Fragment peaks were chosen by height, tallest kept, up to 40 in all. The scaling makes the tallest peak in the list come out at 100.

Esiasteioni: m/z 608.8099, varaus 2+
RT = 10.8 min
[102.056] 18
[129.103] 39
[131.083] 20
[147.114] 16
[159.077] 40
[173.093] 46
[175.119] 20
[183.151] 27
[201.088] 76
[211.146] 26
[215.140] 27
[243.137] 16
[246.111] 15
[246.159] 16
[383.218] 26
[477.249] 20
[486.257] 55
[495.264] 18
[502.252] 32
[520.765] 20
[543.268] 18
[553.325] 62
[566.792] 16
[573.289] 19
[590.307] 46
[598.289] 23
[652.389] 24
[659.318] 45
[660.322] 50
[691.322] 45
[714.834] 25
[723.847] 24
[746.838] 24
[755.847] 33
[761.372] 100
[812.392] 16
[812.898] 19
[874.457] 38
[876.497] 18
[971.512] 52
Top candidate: SASPLTSAPEEK (confidence 0.99)
Modified residues: none; Explained intensity: 42%; Bonds covered: 8 of 11
Peaks accounted for:
[102.056] 18 "imm E"
[129.103] 39 "y_1-H2O"
[131.083] 20 "a_2"
[147.114] 16 "y_1"
[159.077] 40 "b_2"
[173.093] 46 "n/a"
[175.119] 20 "n/a"
[183.151] 27 "n/a"
[201.088] 76 "n/a"
[211.146] 26 "n/a"
[215.140] 27 "n/a"
[243.137] 16 "n/a"
[246.111] 15 "b_3"
[246.159] 16 "n/a"
[383.218] 26 "n/a"
[477.249] 20 "y_9-H2O++"
[486.257] 55 "y_9++"
[495.264] 18 "n/a"
[502.252] 32 "y_4"
[520.765] 20 "y_10-H2O++"
[543.268] 18 "n/a"
[553.325] 62 "n/a"
[566.792] 16 "n/a"
[573.289] 19 "y_5"
[590.307] 46 "n/a"
[598.289] 23 "n/a"
[652.389] 24 "n/a"
[659.318] 45 "n/a"
[660.322] 50 "y_6"
[691.322] 45 "n/a"
[714.834] 25 "n/a"
[723.847] 24 "n/a"
[746.838] 24 "n/a"
[755.847] 33 "n/a"
[761.372] 100 "y_7"
[812.392] 16 "n/a"
[812.898] 19 "n/a"
[874.457] 38 "y_8"
[876.497] 18 "n/a"
[971.512] 52 "y_9"

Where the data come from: The sample analysed here came from Acididesulfobacillus acetoxydans. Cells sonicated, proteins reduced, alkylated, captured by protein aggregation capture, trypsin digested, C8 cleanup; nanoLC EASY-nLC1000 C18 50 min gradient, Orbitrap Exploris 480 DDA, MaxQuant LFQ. The sample: strain: DSM 29876; material: cells; medium: anoxic basal medium with glycerol and yeast extract; time: mid-exponential phase; treatment: nitrate as electron acceptor (20 mM nitrate). Proteolysis was carried out with trypsin. Note that the data were acquired on Orbitrap Exploris 480 with HCD fragmentation.